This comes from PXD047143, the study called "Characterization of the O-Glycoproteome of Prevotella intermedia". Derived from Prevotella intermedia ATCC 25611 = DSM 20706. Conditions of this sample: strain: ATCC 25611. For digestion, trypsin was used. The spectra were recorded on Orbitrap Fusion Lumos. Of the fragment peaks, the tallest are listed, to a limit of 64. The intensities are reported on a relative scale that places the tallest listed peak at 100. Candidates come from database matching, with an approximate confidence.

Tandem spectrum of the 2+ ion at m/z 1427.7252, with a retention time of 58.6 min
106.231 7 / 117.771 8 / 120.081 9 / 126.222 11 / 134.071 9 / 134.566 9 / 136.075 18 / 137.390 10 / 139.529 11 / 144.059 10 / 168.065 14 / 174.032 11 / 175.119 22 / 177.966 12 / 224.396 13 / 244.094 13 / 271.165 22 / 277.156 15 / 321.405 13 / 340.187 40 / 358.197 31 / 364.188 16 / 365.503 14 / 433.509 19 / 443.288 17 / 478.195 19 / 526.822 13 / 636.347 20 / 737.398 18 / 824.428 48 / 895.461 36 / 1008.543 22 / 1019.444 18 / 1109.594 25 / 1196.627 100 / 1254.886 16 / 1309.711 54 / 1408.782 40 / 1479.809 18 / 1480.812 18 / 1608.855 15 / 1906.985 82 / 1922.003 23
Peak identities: -
Top hit: no confident match
Observed mass: 2853.436 Da